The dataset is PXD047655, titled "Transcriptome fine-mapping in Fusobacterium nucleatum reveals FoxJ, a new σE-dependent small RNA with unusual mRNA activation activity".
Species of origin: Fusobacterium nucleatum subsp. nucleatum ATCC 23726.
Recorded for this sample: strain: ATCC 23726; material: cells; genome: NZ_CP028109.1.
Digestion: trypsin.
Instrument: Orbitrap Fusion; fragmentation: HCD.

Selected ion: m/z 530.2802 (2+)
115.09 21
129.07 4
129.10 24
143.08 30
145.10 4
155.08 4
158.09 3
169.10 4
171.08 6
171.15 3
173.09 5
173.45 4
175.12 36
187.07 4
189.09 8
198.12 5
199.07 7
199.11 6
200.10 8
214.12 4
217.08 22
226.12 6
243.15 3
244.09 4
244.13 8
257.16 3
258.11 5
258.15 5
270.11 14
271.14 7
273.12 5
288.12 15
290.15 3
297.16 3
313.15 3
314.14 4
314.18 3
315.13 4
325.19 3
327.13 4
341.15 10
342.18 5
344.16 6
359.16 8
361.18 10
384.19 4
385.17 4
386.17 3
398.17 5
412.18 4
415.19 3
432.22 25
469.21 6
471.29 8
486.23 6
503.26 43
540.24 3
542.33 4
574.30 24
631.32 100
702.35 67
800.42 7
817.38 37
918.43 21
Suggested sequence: MKEEAPVQK
Estimated confidence: 50%
Other candidates: GSILDGNIDR, probability 5%
More than one peptide fits the precursor and some of the fragments.
Annotation, assuming the first: 471.29 (y4); 542.33 (y5); 800.42 (y7); 129.10 (y1-H2O); 257.16 (y2-H2O); 258.15 (y2-NH3); 384.19 (b7-H2O^2+); 361.18 (a3)